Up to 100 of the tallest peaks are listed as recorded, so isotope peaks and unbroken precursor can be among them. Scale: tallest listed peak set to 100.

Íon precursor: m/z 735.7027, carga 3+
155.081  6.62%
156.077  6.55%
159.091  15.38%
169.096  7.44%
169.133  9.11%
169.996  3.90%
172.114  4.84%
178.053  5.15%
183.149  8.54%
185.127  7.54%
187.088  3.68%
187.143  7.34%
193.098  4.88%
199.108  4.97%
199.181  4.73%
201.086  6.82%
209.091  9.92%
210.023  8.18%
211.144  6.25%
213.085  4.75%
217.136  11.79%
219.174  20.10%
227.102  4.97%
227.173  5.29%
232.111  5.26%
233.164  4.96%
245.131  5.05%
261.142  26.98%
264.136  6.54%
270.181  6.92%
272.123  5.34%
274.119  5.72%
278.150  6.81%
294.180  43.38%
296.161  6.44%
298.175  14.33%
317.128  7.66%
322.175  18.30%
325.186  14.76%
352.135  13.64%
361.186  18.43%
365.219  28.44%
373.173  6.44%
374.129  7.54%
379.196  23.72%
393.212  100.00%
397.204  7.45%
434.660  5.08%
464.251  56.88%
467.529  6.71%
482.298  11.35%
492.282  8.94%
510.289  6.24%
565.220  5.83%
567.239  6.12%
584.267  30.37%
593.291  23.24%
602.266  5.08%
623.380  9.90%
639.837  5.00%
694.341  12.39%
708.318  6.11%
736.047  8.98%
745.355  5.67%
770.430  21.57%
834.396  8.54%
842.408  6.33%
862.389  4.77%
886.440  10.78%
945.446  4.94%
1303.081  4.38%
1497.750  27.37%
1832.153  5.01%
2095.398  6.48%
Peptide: (pyro)-QPIAAETSAPINSGDPPTTILE
Confidence: fairly confident, 90%
Modified residues: cyclisation to pyroglutamate on the N-terminus
Formula: C96H153N23O36
Theoretical neutral mass: 2204.0849 Da
Precursor error: +0.6 ppm
Matched intensity: 50%
Backbone bonds with an ion: 8 of 21
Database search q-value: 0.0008
Organism: Mus musculus
Measured neutral mass: 2204.086 Da
Residues whose order the peaks leave open: Q1-P2, S8-D15, P16-I20, L21-E22
Explained peaks: {"209.09": "b2", "261.14": "y2", "272.12": "int AAE", "278.15": "int PPT-H2O", "294.18": "a3", "296.16": "int PPT", "322.18": "b3", "325.19": "int PIN", "365.22": "a4", "373.17": "int AAET", "374.13": "int NSGD", "393.21": "b4", "397.20": "int PPTT", "464.25": "b5", "510.29": "int PPTTI", "584.27": "int PINSGD", "593.29": "b6", "694.34": "b7", "770.43": "y7", "834.40": "b9-H2O"}

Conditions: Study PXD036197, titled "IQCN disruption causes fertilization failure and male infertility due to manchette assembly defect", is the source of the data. Taxonomy: Mus musculus. The sample: strain: C57BL/6J; material: testis; time: 8 weeks of age; extract: calmodulin immunoprecipitation eluate. The digest was prepared with trypsin. Note that the instrument was Q Exactive HF. These are deconvoluted peaks, so an ion of higher charge, the precursor included, can appear at its 1+ m/z.